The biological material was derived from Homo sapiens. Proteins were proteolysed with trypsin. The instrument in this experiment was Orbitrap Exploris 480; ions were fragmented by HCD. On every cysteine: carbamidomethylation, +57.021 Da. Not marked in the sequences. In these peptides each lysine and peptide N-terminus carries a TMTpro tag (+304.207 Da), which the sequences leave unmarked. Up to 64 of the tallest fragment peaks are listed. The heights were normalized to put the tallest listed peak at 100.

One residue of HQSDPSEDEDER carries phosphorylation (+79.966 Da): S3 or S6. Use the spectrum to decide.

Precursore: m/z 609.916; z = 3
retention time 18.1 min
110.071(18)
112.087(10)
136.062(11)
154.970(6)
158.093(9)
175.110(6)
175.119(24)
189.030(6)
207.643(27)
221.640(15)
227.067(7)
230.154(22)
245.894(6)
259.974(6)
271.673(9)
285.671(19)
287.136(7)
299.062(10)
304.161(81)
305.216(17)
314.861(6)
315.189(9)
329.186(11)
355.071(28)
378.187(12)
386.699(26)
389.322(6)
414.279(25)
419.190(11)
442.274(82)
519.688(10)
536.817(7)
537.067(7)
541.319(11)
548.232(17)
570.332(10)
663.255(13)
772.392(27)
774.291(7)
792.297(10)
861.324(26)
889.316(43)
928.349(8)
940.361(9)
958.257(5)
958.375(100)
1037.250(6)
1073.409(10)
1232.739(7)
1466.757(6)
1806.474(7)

The modification must be on S6, not on S3, to fit b3++ at 329.186, b4++ at 386.699 and b4 at 772.392. Modified at S6: HQSDPS(+79.97)EDEDER.

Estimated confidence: confident, 99%
Peaks accounted for:
imm. H 110.07
imm. R-NH3 112.09
y1-NH3 158.09
y1 175.12
b1++ 221.64
b2++ 285.67
y2-NH3 287.14
y2 304.16
intact tag 305.22
b3++ 329.19
b4-NH3++ 378.19
b4++ 386.70
a1 414.28
y3 419.19
b1 442.27
y4 548.23
b2 570.33
y5 663.26
b4 772.39
y6-H2O 774.29
y6 792.30
y7-H3PO4 861.32
y8-H3PO4 958.38
y9-H3PO4 1073.41